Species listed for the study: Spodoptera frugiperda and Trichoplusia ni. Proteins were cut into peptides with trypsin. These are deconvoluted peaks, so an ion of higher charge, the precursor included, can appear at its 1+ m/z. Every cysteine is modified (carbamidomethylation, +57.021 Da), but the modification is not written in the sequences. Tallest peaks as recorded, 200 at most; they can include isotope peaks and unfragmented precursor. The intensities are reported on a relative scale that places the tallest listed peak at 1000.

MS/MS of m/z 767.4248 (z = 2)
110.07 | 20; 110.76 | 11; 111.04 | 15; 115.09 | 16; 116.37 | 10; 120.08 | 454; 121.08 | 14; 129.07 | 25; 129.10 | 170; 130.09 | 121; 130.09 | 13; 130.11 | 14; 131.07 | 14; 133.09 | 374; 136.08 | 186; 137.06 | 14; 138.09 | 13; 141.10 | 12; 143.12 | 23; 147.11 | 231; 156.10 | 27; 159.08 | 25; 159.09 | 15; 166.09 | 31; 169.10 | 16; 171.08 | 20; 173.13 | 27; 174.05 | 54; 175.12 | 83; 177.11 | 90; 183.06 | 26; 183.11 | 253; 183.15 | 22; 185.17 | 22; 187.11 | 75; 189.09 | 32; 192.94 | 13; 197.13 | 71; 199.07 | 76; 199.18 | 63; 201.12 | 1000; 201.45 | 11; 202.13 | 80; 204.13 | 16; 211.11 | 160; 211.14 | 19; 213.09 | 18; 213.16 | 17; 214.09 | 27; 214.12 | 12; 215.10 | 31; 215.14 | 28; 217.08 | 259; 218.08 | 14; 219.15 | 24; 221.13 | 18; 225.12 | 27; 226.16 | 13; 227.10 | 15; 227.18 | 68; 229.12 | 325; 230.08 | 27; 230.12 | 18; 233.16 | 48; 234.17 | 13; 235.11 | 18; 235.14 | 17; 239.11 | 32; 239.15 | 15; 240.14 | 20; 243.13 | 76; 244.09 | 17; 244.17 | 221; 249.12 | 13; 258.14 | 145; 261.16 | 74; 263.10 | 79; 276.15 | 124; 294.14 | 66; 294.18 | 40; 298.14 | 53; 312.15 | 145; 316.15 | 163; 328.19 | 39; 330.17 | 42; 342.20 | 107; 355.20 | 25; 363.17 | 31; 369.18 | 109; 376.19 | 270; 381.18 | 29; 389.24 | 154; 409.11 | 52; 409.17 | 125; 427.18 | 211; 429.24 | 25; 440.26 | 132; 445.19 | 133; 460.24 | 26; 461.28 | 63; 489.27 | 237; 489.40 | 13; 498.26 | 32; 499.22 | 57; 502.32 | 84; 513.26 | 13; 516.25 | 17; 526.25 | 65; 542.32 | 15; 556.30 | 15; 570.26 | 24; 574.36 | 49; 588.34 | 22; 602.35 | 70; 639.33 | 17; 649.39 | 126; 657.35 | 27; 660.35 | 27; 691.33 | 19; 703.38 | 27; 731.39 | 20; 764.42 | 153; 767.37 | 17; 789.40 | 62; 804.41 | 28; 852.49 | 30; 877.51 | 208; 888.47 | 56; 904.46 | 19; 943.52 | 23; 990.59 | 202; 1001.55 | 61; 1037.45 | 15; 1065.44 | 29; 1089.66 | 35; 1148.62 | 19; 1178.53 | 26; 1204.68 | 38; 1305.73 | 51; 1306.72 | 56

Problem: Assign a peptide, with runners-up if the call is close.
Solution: EVTDVLLDFLIEK
Confidence: high
Other contenders: none close

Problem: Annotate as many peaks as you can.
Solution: a2 (201.12), imm. F (120.08), b2 (229.12), int. LDF (376.19), int. TD (217.08), int. LLDF (489.27), y1 (147.11), b4-H2O (427.18), y7 (877.51), y8 (990.59), y1-H2O (129.10), int. VTD (316.15), b2-H2O (211.11), y3 (389.24), y6 (764.42), b3-H2O (312.15), y2-H2O (258.14), b4 (445.19), y5 (649.39), y2 (276.15), y1-NH3 (130.09), int. LLD (342.20), y4 (502.32), a2 13C (202.13), int. DF (263.10), int. IE (243.13), int. TD-H2O (199.07), int. DV-CO (187.11), int. FL (261.16), int. LL (227.18), b5-H2O (526.25), int. LL-CO (199.18), int. VTD-H2O (298.14), y11 (1305.73), int. FL-CO (233.16), b3 (330.17), y10 (1204.68), y9 (1089.66), int. TD-CO (189.09), int. DV (215.10), int. IE-CO (215.14), int. IE-H2O (225.12), b6 (657.35), int. TDVL (429.24), int. VL-CO (185.17), b2 13C (230.12), int. DF-CO (235.11), int. VL (213.16), b6-H2O (639.33), y1-H2O 13C (130.11), imm. F 13C (121.08), int. TD 13C (218.08), int. FL-CO 13C (234.17)

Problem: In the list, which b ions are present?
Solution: b2, b3, b4 and b6.

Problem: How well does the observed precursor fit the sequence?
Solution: Error in ppm: +0.8 (calculated m/z 767.4242).

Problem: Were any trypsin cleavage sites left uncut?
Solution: It has none.

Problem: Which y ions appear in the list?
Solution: y1, y2, y3, y4, y5, y6, y7, y8, y9, y10 and y11.